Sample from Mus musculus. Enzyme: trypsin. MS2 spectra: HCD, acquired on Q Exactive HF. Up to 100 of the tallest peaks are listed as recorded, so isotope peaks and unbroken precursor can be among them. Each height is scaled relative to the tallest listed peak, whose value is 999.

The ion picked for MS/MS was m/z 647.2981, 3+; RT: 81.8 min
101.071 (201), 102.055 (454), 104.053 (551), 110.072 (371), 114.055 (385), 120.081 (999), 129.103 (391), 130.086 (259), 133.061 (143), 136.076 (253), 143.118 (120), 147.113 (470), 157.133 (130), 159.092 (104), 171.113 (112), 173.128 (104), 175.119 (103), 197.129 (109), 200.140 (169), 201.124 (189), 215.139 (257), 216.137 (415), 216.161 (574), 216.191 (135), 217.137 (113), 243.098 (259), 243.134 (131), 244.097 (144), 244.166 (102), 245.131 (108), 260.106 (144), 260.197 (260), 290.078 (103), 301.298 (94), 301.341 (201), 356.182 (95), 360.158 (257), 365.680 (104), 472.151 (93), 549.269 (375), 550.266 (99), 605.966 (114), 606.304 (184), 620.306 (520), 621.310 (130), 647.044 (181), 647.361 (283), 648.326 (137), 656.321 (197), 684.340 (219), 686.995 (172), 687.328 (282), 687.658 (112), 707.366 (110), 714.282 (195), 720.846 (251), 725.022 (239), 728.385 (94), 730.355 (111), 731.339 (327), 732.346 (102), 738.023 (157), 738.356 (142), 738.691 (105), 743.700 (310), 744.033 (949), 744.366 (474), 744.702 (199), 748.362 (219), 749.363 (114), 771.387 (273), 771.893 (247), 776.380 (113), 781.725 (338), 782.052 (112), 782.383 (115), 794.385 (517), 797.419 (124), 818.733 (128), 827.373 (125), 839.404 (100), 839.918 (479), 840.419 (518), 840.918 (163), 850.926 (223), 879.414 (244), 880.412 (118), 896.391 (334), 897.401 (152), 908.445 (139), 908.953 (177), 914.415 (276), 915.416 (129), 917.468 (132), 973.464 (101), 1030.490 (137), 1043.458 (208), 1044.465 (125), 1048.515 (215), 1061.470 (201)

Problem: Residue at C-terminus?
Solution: Lysine, symbol K.

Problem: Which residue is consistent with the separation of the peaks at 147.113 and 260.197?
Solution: A gap of 113.084 fits leucine or isoleucine (L/I), residue mass 113.084.

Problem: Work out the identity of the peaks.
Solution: 147.113 = y1 +K, 260.197 = y2 +L, 549.269 = y5 +GCE, 620.306 = y6 +A, 748.362 = y7 +Q, 879.414 = y8 +M, 201.124 = b2 +IS, 714.282 = b7, 827.373 = b8 +I, 914.415 = b9 +S, 1061.470 = b10 +F, 129.103 = y1-H2O, 130.086 = y1-NH3, 730.355 = y7-H2O, 731.339 = y7-NH3, 365.680 = y7-H2O^2, 896.391 = b9-H2O, 1043.458 = b10-H2O, 173.128 = a2, 290.078 = internal GCE, 101.071 = Imm-Q, 102.055 = Imm-E, 104.053 = Imm-M, 110.072 = Imm-H, 120.081 = Imm-F, 621.310 = y6 isotope, 732.346 = y7-NH3 isotope, 749.363 = y7 isotope, 880.412 = y8 isotope, 897.401 = b9-H2O isotope, 915.416 = b9 isotope, 1044.465 = b10-H2O isotope

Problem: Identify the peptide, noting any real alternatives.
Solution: ISSAHDCISFMQAGCELK (confident, 99%)

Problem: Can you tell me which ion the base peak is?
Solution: Peak at m/z 120.081, assigned Imm-F: the immonium ion of phenylalanine.

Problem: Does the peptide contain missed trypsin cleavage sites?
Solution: No site was missed.

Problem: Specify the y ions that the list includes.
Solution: y1, y2, y5, y6, y7 and y8.

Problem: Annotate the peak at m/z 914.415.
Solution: The signal at m/z 914.415 corresponds to b9, namely the first 9 residues (ISSAHDCIS), charge 1+.